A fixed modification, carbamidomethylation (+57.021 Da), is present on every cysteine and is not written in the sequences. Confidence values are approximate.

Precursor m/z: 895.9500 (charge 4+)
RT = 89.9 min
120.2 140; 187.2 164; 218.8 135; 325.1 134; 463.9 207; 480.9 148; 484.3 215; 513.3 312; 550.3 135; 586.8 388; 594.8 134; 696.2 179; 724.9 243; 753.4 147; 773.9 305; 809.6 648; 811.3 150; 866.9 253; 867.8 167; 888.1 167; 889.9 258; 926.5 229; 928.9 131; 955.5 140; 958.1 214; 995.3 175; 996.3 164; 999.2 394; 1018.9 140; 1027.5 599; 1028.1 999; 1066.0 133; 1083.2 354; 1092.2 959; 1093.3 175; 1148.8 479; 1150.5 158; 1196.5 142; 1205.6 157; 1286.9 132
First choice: TIKDNPQEVFLIEGYTDAVGSDIDNLSLSDRR, probable, 90%
PTMs: none
Formula: C154H246N42O56
Calculated mass: 3579.7693 Da
Measured neutral mass: 3579.771 Da
Annotation: 120.2 (imm. F), 187.2 (a2+), 325.1 (b3-H2O+), 463.9 (b8++), 480.9 (y8++), 513.3 (b9++), 586.8 (b10++), 594.8 (y10++), 696.2 (y12++), 773.9 (y14++), 809.6 (y15++), 866.9 (y16++), 926.5 (b8+), 928.9 (y25+++), 999.2 (y18++), 1027.5 (y19++), 1083.2 (y20-H2O++), 1092.2 (y20++), 1148.8 (y21++)

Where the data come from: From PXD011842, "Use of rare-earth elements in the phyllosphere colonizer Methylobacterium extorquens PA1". The sample material stems from Methylorubrum extorquens PA1. The sample: strain: PA1; material: bacterial cells. Digest: trypsin. Instrument: Orbitrap Fusion, HCD. Fragment tolerance: 0.5 m/z.